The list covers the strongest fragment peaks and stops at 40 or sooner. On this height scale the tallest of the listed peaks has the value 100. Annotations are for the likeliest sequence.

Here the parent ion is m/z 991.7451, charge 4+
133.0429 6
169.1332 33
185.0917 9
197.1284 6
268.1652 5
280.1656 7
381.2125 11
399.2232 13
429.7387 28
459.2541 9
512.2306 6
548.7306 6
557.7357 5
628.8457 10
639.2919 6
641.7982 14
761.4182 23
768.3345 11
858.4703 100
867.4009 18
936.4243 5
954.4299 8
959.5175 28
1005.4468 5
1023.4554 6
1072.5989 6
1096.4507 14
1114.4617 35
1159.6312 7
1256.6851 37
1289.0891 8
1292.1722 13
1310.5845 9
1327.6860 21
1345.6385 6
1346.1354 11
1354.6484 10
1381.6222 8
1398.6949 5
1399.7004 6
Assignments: y7+ at 761.42; y7++ at 381.21; y8+ at 858.47; y8++ at 429.74; y9+ at 959.52; y10+ at 1072.60; y11+ at 1159.63; y12+ at 1256.69; y12++ at 628.85; y24++ at 1292.17; y25++ at 1327.69; b5+ at 639.29; b6+ at 768.33; b7+ at 867.40; b8+ at 954.43; b9+ at 1114.46; b9++ at 557.74; b11+ at 1310.58; b12+ at 1381.62; b24++ at 1354.65; b8-H2O+ at 936.42; b9-H2O+ at 1096.45; b9-H2O++ at 548.73; b23-H2O++ at 1289.09; b24-H2O++ at 1345.64; b24-NH3++ at 1346.14; internal PV-CO at 169.13; internal PS at 185.09; internal PV at 197.13; internal PVA at 268.17; internal TLPS at 399.22; C(cam) immonium at 133.04
Rank 1: IDLC(cam)HEVSC(cam)PVAN(deam)GNFLISHTQTLPSITPPGPYSLK
Chance of being right: 0.65
Other possibilities: IDLC(cam)HEVSC(cam)PVANGN(deam)FLISHTQTLPSITPPGPYSLK (0.15); IDLC(cam)HEVSC(cam)PVANGNFLISHTQ(deam)TLPSITPPGPYSLK (0.05); another sequence or form (0.15)
Protein match: MD-2-related lipid-recognition domain-containing protein (LOC100500058, C6SZX0)
Residues: 93-128

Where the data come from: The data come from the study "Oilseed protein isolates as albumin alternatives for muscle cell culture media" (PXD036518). Conditions of this sample: organism: Glycine max; material: soybean protein isolate; extract: alkaline extraction, acid precipitation, soluble at pH 7.2, ultrafiltration 3 kDa. The peptides result from digestion with trypsin. Fragmentation: HCD; instrument: Orbitrap Exploris 480.